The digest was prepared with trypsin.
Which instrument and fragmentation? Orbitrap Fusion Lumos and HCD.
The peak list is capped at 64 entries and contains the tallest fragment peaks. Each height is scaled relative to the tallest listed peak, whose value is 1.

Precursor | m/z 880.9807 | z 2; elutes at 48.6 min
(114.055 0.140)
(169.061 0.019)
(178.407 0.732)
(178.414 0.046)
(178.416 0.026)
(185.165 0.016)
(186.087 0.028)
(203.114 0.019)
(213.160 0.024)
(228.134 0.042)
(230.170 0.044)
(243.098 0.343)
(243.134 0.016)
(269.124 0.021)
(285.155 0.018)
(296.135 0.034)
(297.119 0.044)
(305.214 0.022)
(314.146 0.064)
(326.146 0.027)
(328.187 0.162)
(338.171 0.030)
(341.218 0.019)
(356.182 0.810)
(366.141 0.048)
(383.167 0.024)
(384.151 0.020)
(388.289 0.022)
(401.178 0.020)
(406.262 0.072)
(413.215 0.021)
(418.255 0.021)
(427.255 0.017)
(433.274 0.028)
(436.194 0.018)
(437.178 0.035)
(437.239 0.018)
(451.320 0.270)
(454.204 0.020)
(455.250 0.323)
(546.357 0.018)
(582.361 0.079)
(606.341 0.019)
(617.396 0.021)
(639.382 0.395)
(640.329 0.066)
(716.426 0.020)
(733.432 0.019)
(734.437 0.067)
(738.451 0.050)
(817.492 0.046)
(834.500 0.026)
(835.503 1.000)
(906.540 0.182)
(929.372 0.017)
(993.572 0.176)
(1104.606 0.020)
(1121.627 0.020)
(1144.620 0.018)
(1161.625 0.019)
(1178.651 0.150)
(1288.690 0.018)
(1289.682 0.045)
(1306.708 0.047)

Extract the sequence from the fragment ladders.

The uncharged mass of the precursor at m/z 880.9807 (2+) is 1759.947 Da.

From a start of water plus a proton (19.018), the y ions read from the C-terminal end:
y1 451.320: +432.302 = K(+304.21)
y2 582.361: +131.041 = M
y3 639.382: +57.021 = G
y4 738.451: +99.069 = V
y5 835.503: +97.052 = P
y6 906.540: +71.037 = A
y7 993.572: +87.032 = S
y8 1121.627: +128.055 = Q
y9 1178.651: +57.024 = G
y10 1306.708: +128.057 = Q
From the end of the y ladder to the whole peptide (MH+): 454.25 = unidentified residues

b-ion series, N-terminus onward, starting at 1.007 (a proton):
b1 114.055: +113.048 = A with the terminal +42.01
b2 243.098: +129.043 = E
b3 356.182: +113.084 = L/I
b4 455.250: +99.068 = V
b6 640.329: +185.079 = a gap (could be A + N, or G + Q, in either order)

The peptide that matches is [+42.0106]-AELVQGQSAPVGMK[+304.2071], with a calculated mass of 1759.946 Da. Telling L from I takes more than these masses.

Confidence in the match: firm
Interpreted peaks: b(1) 114.06 | internal LV-CO 185.17 | internal QG 186.09 | internal LV 213.16 | internal VQ 228.13 | b(2) 243.10 | internal EL 243.13 | internal VQG 285.16 | cleaved tag 305.21 | internal QGQ 314.15 | a(3) 328.19 | b(3)-H2O 338.17 | internal LVQ 341.22 | b(3) 356.18 | internal QGQS 401.18 | internal VQGQ 413.22 | a(4) 427.26 | b(4)-H2O 437.24 | y(1) 451.32 | b(4) 455.25 | y(2) 582.36 | y(3) 639.38 | b(6) 640.33 | y(4) 738.45 | y(5) 835.50 | y(6) 906.54 | y(7) 993.57 | y(8)-NH3 1104.61 | y(8) 1121.63 | y(9)-NH3 1161.63 | y(9) 1178.65 | y(10)-H2O 1288.69 | y(10)-NH3 1289.68 | y(10) 1306.71